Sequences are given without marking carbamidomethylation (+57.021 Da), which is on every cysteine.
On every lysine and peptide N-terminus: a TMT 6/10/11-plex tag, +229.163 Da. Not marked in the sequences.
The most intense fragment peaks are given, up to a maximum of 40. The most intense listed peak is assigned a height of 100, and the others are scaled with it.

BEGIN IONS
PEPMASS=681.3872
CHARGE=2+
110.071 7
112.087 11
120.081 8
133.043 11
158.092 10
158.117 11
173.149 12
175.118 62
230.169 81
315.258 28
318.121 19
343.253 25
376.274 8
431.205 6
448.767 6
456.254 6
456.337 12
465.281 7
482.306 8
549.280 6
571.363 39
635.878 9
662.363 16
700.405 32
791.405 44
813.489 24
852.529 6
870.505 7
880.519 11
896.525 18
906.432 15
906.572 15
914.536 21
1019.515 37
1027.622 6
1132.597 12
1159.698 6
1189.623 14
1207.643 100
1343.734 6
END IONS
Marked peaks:
m/z 175.118: y1
m/z 549.280: y4
m/z 662.363: y5
m/z 791.405: y6
m/z 906.432: y7
m/z 1019.515: y8
m/z 343.253: b1
m/z 456.337: b2
m/z 571.363: b3
m/z 700.405: b4
m/z 813.489: b5
m/z 914.536: b6
m/z 1027.622: b7
m/z 158.092: y1-NH3
m/z 318.121: y2-NH3
m/z 431.205: y3-NH3
m/z 896.525: b6-H2O
m/z 315.258: a1
m/z 112.087: imm(R-NH3)
m/z 133.043: imm(C(cam))
m/z 230.169: cleaved tag
Putative IDs:
  ILDELTLCR: high
PTMs: only the fixed ones
Formula: C56[13C]4H105N14[15N]O18S
Theoretical neutral mass: 1360.7587 Da
Bonds covered: 8 of 8

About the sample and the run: Species of origin: Nematostella vectensis. Sample conditions: material: decellularized mesoglea (extracellular matrix). Digestion of the proteins employed trypsin. Measured on Q Exactive.